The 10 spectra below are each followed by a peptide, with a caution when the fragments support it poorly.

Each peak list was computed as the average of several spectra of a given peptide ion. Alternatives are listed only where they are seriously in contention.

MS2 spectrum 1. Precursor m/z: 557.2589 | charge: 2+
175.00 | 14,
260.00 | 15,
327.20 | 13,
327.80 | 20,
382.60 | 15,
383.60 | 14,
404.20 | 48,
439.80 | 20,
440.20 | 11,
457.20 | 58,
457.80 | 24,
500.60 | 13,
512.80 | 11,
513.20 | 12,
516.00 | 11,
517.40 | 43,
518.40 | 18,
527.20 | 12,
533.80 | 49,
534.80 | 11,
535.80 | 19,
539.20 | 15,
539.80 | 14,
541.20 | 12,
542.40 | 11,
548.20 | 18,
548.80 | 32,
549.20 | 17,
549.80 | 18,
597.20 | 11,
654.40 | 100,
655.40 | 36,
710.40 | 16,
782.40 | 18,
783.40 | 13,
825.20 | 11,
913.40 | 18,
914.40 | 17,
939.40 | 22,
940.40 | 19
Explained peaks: 175.00 -> y1 +R, 404.20 -> y3 +ND, 517.40 -> y4 +L, 654.40 -> y5 +H, 327.80 -> y5(2+), 782.40 -> y6 +Q, 913.40 -> y7 +M, 457.20 -> y7(2+), 597.20 -> b5, 710.40 -> b6 +L, 939.40 -> b8 +ND, 548.20 -> p-H2O(2+), 518.40 -> y4+i, 655.40 -> y5+i
Hits:
1. AEMQHLNDR (secure, 99%)
Order not fixed by the main ion series: A1-E2, N7-D8

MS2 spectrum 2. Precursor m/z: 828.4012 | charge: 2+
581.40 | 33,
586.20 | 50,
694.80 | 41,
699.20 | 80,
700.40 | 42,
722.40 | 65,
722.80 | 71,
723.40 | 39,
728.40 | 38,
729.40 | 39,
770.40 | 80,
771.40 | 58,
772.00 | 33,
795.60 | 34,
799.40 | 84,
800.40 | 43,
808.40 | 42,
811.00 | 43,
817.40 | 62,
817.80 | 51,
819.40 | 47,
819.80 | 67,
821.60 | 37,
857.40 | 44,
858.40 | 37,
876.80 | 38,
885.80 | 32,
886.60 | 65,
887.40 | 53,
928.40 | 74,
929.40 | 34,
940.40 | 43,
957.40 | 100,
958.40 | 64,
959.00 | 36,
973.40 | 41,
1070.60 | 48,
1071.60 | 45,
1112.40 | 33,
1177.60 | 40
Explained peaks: 581.40 -> y5, 728.40 -> y6 +F, 799.40 -> y7 +A, 957.40 -> y9 +AS, 1070.60 -> y10 +I, 722.40 -> y13(2+) +PEF, 586.20 -> b5, 770.40 -> b7 +IA, 857.40 -> b8 +S, 928.40 -> b9 +A, 819.40 -> p-H2O(2+), 800.40 -> y7+i, 929.40 -> b9+i, 958.40 -> y9+i
Hits:
1. DPPEFIASAFTEFGK (secure, 99%)
Protein match: Allantoicase (allc, Q6DGA6)
Location: 49-63
Protein's organism: Danio rerio
Order not fixed by the main ion series: D1-P2, P3-F5, T11-K15

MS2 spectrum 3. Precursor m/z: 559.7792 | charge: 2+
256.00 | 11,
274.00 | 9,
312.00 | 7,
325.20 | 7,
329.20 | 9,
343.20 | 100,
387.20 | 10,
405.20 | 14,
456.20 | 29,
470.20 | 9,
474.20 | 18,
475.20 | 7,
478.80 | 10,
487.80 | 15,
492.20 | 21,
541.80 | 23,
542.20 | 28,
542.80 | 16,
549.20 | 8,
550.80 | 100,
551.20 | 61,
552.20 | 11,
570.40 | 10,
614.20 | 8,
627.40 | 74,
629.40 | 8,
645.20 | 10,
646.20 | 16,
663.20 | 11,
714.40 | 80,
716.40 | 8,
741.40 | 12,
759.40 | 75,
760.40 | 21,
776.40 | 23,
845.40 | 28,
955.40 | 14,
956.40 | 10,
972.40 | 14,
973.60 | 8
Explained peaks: 343.20 -> y3 +PVK, 456.20 -> y4 +L, 570.40 -> y5 +N, 627.40 -> y6 +G, 714.40 -> y7 +S, 845.40 -> y8 +M, 487.80 -> y9(2+) +E, 274.00 -> b3 +GSE, 405.20 -> b4 +M, 492.20 -> b5 +S, 549.20 -> b6 +G, 663.20 -> b7 +N, 776.40 -> b8 +L, 972.40 -> b10 +PV, 325.20 -> y3-H2O, 256.00 -> b3-H2O, 387.20 -> b4-H2O, 474.20 -> b5-H2O, 645.20 -> b7-H2O, 646.20 -> b7-NH3, 955.40 -> b10-NH3, 550.80 -> p-H2O(2+), 475.20 -> b5-H2O+i, 956.40 -> b10-NH3+i, 973.60 -> b10+i
Hits:
1. GSEMSGNLPVK (secure, 99%)
Order not fixed by the main ion series: G1-S2, P9-V10

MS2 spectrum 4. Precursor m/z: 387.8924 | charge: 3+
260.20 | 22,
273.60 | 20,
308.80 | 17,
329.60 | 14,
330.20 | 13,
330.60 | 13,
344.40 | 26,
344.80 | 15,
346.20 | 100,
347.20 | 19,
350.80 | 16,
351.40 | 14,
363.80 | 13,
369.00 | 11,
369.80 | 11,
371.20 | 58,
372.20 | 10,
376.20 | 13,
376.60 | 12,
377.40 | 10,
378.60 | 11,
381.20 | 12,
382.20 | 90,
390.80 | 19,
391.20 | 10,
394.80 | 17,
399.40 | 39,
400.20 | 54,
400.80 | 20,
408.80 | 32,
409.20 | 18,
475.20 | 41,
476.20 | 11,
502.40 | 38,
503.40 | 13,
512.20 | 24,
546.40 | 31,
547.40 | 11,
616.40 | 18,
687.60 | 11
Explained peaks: 346.20 -> y4, 475.20 -> y5 +E, 546.40 -> y6 +A, 273.60 -> y6(2+), 502.40 -> b4, 616.40 -> b5 +N, 308.80 -> b5(2+), 344.40 -> b6(2+) +A, 408.80 -> b7(2+) +E, 382.20 -> p-H2O(3+), 476.20 -> y5+i, 503.40 -> b4+i, 547.40 -> y6+i
Hits:
1. KLFLNAEGAAK (probable, 90%)
Order not fixed by the main ion series: K1-L4, G8-K11

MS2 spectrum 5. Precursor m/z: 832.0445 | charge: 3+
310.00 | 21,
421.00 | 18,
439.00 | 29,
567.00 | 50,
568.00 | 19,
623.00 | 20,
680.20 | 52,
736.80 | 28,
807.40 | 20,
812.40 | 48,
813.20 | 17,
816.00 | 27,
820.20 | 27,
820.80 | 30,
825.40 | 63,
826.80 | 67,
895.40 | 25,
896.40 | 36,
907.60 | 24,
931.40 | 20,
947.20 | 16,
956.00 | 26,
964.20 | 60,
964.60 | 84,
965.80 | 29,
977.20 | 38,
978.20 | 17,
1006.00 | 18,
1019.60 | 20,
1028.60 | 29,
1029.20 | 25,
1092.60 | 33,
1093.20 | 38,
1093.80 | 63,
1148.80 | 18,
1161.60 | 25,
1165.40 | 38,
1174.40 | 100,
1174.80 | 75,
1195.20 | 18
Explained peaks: 310.00 -> y2 +YK, 439.00 -> y3 +E, 567.00 -> y4 +Q, 680.20 -> y5 +I, 895.40 -> y7 +SQ, 977.20 -> b10, 1195.20 -> b12 +SM, 736.80 -> b14(2+) +FE, 907.60 -> b17(2+) +QSQ, 964.60 -> b18(2+) +I, 1028.60 -> b19(2+) +Q, 1093.20 -> b20(2+) +E, 1174.40 -> b21(2+) +Y, 421.00 -> y3-H2O, 1165.40 -> b21-H2O(2+), 568.00 -> y4+i, 978.20 -> b10+i
Hits:
1. QAEGGSSNVFSMFEQSQIQEYK (favoured, 75%)
2. AAGGEGSSNVFSMFEQSQIQEYK (outside chance, 15%)

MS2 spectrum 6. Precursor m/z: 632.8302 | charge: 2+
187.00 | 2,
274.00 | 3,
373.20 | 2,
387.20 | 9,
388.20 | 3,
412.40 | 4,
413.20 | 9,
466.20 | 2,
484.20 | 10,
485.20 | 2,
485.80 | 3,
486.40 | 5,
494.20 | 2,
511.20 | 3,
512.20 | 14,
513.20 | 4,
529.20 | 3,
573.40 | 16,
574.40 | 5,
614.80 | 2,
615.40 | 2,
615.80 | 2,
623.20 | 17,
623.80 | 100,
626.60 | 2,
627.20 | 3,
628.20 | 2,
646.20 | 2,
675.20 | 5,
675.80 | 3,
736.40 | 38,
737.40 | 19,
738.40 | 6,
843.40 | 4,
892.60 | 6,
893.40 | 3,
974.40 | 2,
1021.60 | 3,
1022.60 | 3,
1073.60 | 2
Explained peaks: 387.20 -> y3 +IVR, 486.40 -> y4 +V, 573.40 -> y5 +S, 736.40 -> y6 +Y, 892.60 -> y8 +GV, 1021.60 -> y9 +E, 373.20 -> b3 +QDE, 529.20 -> b5 +GV, 413.20 -> b4-NH3, 511.20 -> b5-H2O, 512.20 -> b5-NH3, 675.20 -> b6-NH3, 974.40 -> b9-NH3, 1073.60 -> b10-NH3, 623.80 -> p-H2O(2+), 388.20 -> y3+i, 513.20 -> b5-NH3+i, 574.40 -> y5+i, 737.40 -> y6+i, 893.40 -> y8+i
Hits:
1. QDEGVYSVIVR (secure, 99%)
Order not fixed by the main ion series: Q1-D2, G4-V5, I9-R11

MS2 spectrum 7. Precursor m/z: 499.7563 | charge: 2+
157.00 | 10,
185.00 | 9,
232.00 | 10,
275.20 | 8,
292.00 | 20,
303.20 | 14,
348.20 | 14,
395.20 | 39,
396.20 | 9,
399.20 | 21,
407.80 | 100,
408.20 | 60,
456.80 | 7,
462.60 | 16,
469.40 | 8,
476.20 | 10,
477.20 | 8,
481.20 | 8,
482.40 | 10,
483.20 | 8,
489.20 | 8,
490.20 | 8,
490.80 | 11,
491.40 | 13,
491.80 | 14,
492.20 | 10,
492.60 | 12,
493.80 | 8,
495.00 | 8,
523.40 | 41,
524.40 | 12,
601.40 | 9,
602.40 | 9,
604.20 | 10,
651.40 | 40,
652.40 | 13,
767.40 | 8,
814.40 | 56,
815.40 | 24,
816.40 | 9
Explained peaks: 232.00 -> y2 +GR, 395.20 -> y3 +Y, 523.40 -> y4 +Q, 651.40 -> y5 +Q, 814.40 -> y6 +Y, 407.80 -> y6(2+), 185.00 -> b2 +AL, 348.20 -> b3 +Y, 476.20 -> b4 +Q, 604.20 -> b5 +Q, 767.40 -> b6 +Y, 157.00 -> a2 or y1-H2O, 490.80 -> p-H2O(2+), 396.20 -> y3+i, 524.40 -> y4+i, 652.40 -> y5+i, 815.40 -> y6+i
Hits:
1. ALYQQYGR (secure, 99%)
Order not fixed by the main ion series: A1-L2, G7-R8

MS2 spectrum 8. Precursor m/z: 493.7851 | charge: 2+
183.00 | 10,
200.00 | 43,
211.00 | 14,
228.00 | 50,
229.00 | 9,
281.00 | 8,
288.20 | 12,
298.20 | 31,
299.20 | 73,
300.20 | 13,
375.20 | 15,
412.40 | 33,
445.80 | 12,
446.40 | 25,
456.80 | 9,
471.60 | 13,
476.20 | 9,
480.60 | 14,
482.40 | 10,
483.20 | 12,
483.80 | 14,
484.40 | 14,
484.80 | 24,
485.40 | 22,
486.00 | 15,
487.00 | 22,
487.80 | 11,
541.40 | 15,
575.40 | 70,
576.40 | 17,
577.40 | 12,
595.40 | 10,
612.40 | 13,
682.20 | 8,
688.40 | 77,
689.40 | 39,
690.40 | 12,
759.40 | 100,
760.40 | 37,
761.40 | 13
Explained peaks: 288.20 -> y2 +LR, 375.20 -> y3 +S, 446.40 -> y4 +A, 575.40 -> y5 +E, 688.40 -> y6 +L, 759.40 -> y7 +A, 228.00 -> b2 +NL, 299.20 -> b3 +A, 412.40 -> b4 +L, 541.40 -> b5 +E, 612.40 -> b6 +A, 211.00 -> b2-NH3, 595.40 -> b6-NH3, 200.00 -> a2, 484.80 -> p-H2O(2+), 576.40 -> y5+i, 689.40 -> y6+i, 760.40 -> y7+i
Hits:
1. NLALEASLR (secure, 99%)
Order not fixed by the main ion series: N1-L2, L8-R9

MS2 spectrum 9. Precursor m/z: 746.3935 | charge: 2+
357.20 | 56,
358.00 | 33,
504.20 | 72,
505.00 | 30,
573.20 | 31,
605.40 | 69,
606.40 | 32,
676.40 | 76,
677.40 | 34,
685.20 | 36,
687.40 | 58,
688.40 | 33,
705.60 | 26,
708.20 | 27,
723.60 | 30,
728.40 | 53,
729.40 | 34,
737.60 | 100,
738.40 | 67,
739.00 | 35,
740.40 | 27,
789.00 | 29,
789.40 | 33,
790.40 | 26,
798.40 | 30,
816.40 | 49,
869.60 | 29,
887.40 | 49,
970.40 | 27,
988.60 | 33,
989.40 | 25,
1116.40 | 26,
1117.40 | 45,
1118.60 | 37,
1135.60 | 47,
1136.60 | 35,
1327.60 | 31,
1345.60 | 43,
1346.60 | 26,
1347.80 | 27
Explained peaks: 357.20 -> y3 +PLK, 504.20 -> y4 +M(+15.99), 605.40 -> y5 +T, 676.40 -> y6 +A, 789.40 -> y7 +L, 816.40 -> b7, 887.40 -> b8 +A, 988.60 -> b9 +T, 1135.60 -> b10 +M(+15.99), 1345.60 -> b12 +PL, 798.40 -> b7-H2O, 970.40 -> b9-H2O, 1327.60 -> b12-H2O, 737.60 -> p-H2O(2+), 606.40 -> y5+i, 677.40 -> y6+i, 989.40 -> b9+i, 1136.60 -> b10+i, 1346.60 -> b12+i
Hits:
1. EVM(+15.99)VDLLATM(+15.99)PLK (secure, 99%)
Order not fixed by the main ion series: E1-L6, P11-L12

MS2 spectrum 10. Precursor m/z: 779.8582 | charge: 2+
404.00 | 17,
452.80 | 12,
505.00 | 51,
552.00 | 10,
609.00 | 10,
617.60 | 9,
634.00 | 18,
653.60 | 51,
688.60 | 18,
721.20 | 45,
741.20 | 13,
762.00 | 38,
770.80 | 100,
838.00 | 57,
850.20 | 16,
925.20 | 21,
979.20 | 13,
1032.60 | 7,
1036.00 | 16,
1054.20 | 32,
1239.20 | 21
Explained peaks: 404.00 -> y3 +TQR, 505.00 -> y4 +T, 634.00 -> y5 +E, 721.20 -> y6 +S, 850.20 -> y7 +E, 617.60 -> y10(2+) +QQQ, 653.60 -> y11(2+) +A, 688.60 -> y12(2+) +A, 452.80 -> b5, 838.00 -> b8 +QQE, 925.20 -> b9 +S, 1054.20 -> b10 +E, 1239.20 -> b12-NH3, 770.80 -> p-H2O(2+)
Hits:
1. E(-18.01)AAAQQQESETTQR (secure, 99%)
Protein match: Rhodopsin (rho, P35359)
Location: 232-245
Protein's organism: Danio rerio
Order not fixed by the main ion series: E1-A2, T12-R14

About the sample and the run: Derived from Danio rerio. Acquired with CID fragmentation. Fragment masses are of low resolution, good to about 0.5 m/z.